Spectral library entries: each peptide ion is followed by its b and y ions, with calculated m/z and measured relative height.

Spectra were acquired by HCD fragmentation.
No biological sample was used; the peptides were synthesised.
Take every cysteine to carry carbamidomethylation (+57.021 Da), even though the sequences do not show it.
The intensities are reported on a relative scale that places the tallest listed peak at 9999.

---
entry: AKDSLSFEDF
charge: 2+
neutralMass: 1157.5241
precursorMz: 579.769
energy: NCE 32
mass_to_charge: [166.086, 200.139, 281.113, 315.166, 402.198, 410.156, 515.282, 602.314, 749.383, 878.425, 993.452]
I: [9999, 1100, 5200, 900, 600, 600, 1200, 1100, 1300, 1400, 2700]
annotation: ["y1", "b2", "y2", "b3", "b4", "y3", "b5", "b6", "b7", "b8", "b9"]

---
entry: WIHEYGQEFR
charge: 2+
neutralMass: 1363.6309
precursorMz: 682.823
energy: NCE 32
mass_to_charge: [175.119, 300.171, 322.187, 437.230, 451.230, 533.241, 566.272, 579.289, 589.783, 636.310, 799.373, 928.416, 1065.475, 1178.559]
I: [1400, 200, 2099, 2099, 300, 9999, 700, 300, 1100, 2300, 6601, 6201, 4899, 400]
annotation: ["y1", "b2", "y2", "b3", "y3", "y8++", "b4", "y4", "y9++", "y5", "y6", "y7", "y8", "y9"]

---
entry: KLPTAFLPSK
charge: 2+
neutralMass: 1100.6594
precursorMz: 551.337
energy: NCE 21
mass_to_charge: [147.113, 234.145, 242.186, 331.198, 430.747, 444.282, 478.284, 487.289, 511.324, 591.350, 658.392, 662.387, 763.435, 771.476, 860.488, 955.561, 973.572]
I: [309, 103, 6698, 1443, 8142, 309, 103, 2267, 103, 309, 206, 206, 206, 618, 9999, 206, 1649]
annotation: ["y1", "y2", "b2", "y3", "y8++", "y4", "b9++", "y9++", "b5", "y5", "b6", "y6", "y7", "b7", "y8", "b9", "y9"]

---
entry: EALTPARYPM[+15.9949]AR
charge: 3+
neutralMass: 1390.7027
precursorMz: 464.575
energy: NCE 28
mass_to_charge: [201.087, 440.727, 489.253, 490.244, 539.777, 596.319, 631.837]
I: [400, 400, 9999, 1000, 2400, 1600, 400]
annotation: ["b2", "y7++", "y8++", "y4", "y9++", "y10++", "y11++"]

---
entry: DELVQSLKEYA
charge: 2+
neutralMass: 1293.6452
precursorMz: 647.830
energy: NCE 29
mass_to_charge: [245.077, 253.118, 358.161, 382.161, 419.719, 457.229, 469.253, 510.256, 521.774, 525.795, 585.288, 623.340, 672.320, 710.372, 785.404, 838.430, 913.499, 937.499, 1042.542, 1050.583, 1205.605]
I: [9999, 1899, 8798, 200, 200, 1999, 200, 2099, 400, 100, 400, 800, 400, 2300, 400, 3100, 200, 2099, 3798, 400, 200]
annotation: ["b2", "y2", "b3", "y3", "y7++", "b4", "y8++", "y4", "b9++", "y9++", "b5", "y5", "b6", "y6", "b7", "y7", "b8", "y8", "b9", "y9", "b10"]

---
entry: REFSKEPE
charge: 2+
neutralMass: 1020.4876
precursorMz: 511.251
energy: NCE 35
mass_to_charge: [148.060, 245.113, 286.151, 389.198, 433.219, 437.725, 502.251, 520.251, 648.346, 777.389]
I: [500, 9999, 200, 1000, 200, 700, 800, 600, 2500, 5698]
annotation: ["y1", "y2", "b2", "b6++", "b3", "b7++", "y4", "b4", "b5", "b6"]